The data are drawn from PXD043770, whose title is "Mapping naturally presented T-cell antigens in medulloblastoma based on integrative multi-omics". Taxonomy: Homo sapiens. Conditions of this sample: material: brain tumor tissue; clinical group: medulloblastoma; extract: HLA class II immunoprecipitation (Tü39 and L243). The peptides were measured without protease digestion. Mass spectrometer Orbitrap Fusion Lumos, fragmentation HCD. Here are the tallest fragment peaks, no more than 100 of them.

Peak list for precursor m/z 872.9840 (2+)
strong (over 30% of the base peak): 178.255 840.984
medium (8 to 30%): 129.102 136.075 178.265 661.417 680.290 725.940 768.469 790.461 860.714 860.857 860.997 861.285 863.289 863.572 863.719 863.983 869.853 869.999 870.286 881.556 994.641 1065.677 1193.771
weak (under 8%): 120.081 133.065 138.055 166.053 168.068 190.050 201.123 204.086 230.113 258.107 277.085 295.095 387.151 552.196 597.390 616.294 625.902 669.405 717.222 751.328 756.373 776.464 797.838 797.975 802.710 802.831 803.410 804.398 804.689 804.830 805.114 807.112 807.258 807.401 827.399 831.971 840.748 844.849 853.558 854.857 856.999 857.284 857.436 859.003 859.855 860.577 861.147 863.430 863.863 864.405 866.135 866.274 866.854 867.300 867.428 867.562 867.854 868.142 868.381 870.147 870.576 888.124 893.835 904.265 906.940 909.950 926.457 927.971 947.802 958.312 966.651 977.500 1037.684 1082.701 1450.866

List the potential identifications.
(+42.01)-ASKRALVILAKGAEEM(+15.99)
How sure: confident, 99%

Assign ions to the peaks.
prec-CH4SO++ at 840.984, b10 at 1065.677, b11 at 1193.771, b15++ at 790.461, b14++ at 725.940, b9 at 994.641, prec-H2O++ at 863.983, b8 at 881.556, y6 at 680.290, b13++ at 661.417, b7 at 768.469, y7 at 751.328, a10 at 1037.684, y8 at 864.405, y1 at 166.053, b6 at 669.405, a8 at 853.558, b12++ at 625.902, y2-H2O at 277.085, y6-CH4SO at 616.294, a9 at 966.651, int. GAE at 258.107, y2 at 295.095, b14 at 1450.866, y5 at 552.196, y9 at 977.500, b11++ at 597.390, int. GAEE at 387.151